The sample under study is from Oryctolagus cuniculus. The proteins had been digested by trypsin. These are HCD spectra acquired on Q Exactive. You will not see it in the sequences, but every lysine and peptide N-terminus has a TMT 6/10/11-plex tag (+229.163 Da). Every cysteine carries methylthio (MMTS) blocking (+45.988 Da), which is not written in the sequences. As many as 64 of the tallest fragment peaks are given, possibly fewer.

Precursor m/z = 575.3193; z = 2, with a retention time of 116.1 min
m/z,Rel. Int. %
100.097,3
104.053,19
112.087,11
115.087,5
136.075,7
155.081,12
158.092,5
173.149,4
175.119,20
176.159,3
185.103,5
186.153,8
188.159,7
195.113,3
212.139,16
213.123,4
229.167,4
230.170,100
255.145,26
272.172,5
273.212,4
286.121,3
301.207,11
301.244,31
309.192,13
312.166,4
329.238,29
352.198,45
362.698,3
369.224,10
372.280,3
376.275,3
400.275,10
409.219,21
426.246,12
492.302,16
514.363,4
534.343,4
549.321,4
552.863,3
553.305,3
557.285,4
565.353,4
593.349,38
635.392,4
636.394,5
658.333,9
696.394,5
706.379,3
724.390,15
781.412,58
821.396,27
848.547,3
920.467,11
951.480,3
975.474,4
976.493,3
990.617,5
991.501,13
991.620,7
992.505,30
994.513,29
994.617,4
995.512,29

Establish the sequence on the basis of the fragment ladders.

The neutral mass of the precursor (m/z 575.3193, 2+) is 1148.624 Da.

For the y series, read from the C-terminus and start from water plus a proton (19.018):
y1 175.119: +156.101 = R
y2 272.172: +97.053 = P
y3 369.224: +97.052 = P
y4 426.246: +57.022 = G
y5 557.285: +131.039 = M
y6 658.333: +101.048 = T
y7 821.396: +163.063 = Y
Difference between MH+ and the last y ion: 328.24 = V with the terminal +229.16

Reading from the N-terminal end, the b series starts at a proton (1.007):
b1 329.238: +328.231 = V with the terminal +229.16
b2 492.302: +163.064 = Y
b3 593.349: +101.047 = T
b4 724.390: +131.041 = M
b5 781.412: +57.022 = G
Going from the last b ion to the whole peptide (MH+ minus water): 350.21 = a gap, left open

The matched sequence, VYTMGPPR, has a theoretical mass of 1148.622 Da.

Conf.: 99%
Assigned peaks: 104.053 (immonium M) | 112.087 (immonium R-NH3) | 136.075 (immonium Y) | 155.081 (internal-GP) | 158.092 (y(1)-NH3) | 175.119 (y(1)) | 195.113 (internal-PP) | 230.170 (whole tag) | 255.145 (y(2)-NH3) | 272.172 (y(2)) | 286.121 (internal-MGP) | 301.244 (a(1)) | 329.238 (b(1)) | 352.198 (y(3)-NH3) | 369.224 (y(3)) | 409.219 (y(4)-NH3) | 426.246 (y(4)) | 492.302 (b(2)) | 557.285 (y(5)) | 565.353 (a(3)) | 593.349 (b(3)) | 658.333 (y(6)) | 696.394 (a(4)) | 706.379 (b(4)-H2O) | 724.390 (b(4)) | 781.412 (b(5)) | 821.396 (y(7))